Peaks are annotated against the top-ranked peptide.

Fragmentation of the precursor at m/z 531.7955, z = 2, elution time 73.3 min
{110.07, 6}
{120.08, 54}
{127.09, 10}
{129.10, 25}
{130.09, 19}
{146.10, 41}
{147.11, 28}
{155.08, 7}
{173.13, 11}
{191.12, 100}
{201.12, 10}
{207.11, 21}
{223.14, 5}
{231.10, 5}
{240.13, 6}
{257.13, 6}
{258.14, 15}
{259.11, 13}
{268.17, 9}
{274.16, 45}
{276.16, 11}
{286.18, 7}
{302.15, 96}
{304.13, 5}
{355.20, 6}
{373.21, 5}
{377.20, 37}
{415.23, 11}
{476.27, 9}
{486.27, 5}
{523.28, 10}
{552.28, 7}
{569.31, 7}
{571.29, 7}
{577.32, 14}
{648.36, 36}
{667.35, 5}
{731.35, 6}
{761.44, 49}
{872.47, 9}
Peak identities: y1 +K (147.11); y2 +E (276.16); y3 +T (377.20); y4 +V (476.27); y5 +T (577.32); y6 +A (648.36); y7 +I (761.44); b2 +(+26.02)-FQ (302.15); b3 +I (415.23); b4 +A (486.27); y1-H2O (129.10); y1-NH3 (130.09); y2-H2O (258.14); y8-NH3 (872.47); b5-H2O (569.31); a1 (146.10); a2 (274.16); precursor-NH3++ (523.28); int. TV-CO (173.13); int. TV (201.12); int. TE (231.10); int. IAT-H2O (268.17); int. IAT (286.18); int. ATVT (373.21); F immonium (120.08)
Peptide call: (+26.02)-FQIATVTEK
Chance of being right: 0.90
Precursor mass error: +0.7 ppm
Matched intensity: 73%
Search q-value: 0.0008
Protein: Proteasome subunit beta type-4 (PSMB4, P28070)
Precursor neutral mass: 1061.576 Da

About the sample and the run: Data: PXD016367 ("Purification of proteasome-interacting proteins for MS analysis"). The sample under study is from Homo sapiens. Experimental condition: strain: HCT116; material: cells; genotype: PSMD6-EGFP-3xFLAG knock-in (homozygous); treatment: formaldehyde cross-linking 0.2%; extract: anti-FLAG pull-down, FLAG peptide elution. The enzyme used for digestion was trypsin. Acquisition: HCD on Q Exactive.